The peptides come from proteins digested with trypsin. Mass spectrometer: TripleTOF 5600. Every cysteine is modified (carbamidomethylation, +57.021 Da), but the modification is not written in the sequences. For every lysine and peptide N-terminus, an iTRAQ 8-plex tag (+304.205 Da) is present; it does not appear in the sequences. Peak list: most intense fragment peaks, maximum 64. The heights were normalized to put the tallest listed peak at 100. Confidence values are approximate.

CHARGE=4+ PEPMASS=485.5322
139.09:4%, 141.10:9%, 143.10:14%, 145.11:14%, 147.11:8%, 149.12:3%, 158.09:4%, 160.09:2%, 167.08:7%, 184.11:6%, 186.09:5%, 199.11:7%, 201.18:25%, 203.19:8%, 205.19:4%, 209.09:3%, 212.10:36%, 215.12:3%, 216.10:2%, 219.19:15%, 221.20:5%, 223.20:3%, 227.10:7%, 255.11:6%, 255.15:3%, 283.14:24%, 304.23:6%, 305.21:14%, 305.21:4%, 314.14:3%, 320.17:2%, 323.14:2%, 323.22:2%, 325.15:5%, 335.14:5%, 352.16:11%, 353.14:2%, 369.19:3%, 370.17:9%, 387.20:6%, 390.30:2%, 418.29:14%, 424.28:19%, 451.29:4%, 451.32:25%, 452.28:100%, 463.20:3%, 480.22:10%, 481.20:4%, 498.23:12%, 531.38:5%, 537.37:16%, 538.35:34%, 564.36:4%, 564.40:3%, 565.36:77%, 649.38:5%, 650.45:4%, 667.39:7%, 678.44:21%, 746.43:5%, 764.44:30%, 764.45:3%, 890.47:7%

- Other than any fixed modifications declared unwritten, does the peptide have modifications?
  No reportable modification.

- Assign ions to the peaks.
  451.32 (y1 +K); 538.35 (y2 +S); 667.39 (y3 +E); 764.45 (y4 +P); 452.28 (b1 +F); 565.36 (b2 +L); 678.44 (b3 +I); 649.38 (y3-H2O); 746.43 (y4-H2O); 424.28 (a1); 537.37 (a2); 650.45 (a3); 186.09 (internal NA); 199.11 (internal PE-CO); 209.09 (internal PE-H2O); 227.10 (internal PE); 283.14 (internal PNA); 314.14 (internal PES); 370.17 (internal PNAS); 498.23 (internal PNASQ); 305.21 (cleaved tag)

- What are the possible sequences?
  FLIPNASQPESK, confident, 99%

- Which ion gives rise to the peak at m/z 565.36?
  The peak at m/z 565.36 is b2: the first 2 residues (FL), charge 1+.

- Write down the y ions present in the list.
  y1, y2, y3 and y4.

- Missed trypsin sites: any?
  No site was missed.